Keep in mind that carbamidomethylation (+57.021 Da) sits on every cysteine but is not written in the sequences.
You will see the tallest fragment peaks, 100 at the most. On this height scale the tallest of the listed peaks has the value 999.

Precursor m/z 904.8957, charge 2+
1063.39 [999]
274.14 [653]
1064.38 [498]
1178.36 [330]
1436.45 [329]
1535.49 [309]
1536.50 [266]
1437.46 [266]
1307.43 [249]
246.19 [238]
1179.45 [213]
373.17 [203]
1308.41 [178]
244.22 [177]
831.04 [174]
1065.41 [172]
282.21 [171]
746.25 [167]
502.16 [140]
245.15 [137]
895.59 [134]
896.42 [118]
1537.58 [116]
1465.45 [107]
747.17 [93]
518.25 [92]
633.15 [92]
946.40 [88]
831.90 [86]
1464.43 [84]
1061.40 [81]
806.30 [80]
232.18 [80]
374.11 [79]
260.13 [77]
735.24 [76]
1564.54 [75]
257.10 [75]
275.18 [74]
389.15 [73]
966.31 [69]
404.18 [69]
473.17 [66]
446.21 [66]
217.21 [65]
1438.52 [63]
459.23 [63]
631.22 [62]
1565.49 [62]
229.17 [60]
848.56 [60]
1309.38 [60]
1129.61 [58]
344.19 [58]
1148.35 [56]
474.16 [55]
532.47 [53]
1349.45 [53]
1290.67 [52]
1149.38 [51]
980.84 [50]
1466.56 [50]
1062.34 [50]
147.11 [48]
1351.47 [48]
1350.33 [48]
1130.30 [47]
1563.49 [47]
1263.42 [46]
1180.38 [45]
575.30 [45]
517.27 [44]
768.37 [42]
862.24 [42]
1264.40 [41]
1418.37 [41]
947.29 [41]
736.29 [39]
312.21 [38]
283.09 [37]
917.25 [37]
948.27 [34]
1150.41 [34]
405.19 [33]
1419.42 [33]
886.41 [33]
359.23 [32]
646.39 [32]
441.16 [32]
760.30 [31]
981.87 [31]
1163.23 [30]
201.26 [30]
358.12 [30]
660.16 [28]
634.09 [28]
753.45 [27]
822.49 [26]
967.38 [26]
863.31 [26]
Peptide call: ICVEEDPCACESIVK
ID confidence: near certain
Other contenders: none
Modifications: only the fixed ones; Calculated monoisotopic mass: 1807.7791 Da; Matched intensity: 58%; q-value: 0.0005; Protein match: Matrilin-1 (MATN1, A0A4X1SK61); Organism: Sus scrofa; Neutral mass: 1807.777 Da; Stretches of unproven order: I1-C2
Fragment assignments: y9 at 1063.39 | b2 at 274.14 | y9 iso1 at 1064.38 | y10 at 1178.36 | y12 at 1436.45 | y13 at 1535.49 | y13 iso1 at 1536.50 | y12 iso1 at 1437.46 | y11 at 1307.43 | y2 at 246.19 | y10 iso1 at 1179.45 | b3 at 373.17 | y11 iso1 at 1308.41 | b6 at 746.25 | b4 at 502.16 | precursor-H2O++ at 895.59 | b6 iso1 at 747.17 | y7 at 806.30 | y6 at 735.24 | y8 at 966.31 | y4 at 446.21 | b5 at 631.22 | y2-NH3 at 229.17 | y1 at 147.11 | b13 at 1563.49 | y5 at 575.30 | y13++ at 768.37 | y6 iso1 at 736.29 | y3 at 359.23 | y8 iso1 at 967.38

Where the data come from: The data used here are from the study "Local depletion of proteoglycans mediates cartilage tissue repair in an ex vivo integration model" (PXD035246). The sample was taken from Sus scrofa domesticus. The protein sample was treated with trypsin for digestion. How were the spectra acquired? On Orbitrap Fusion Lumos, using HCD. Fragment m/z values are accurate only to about 0.5.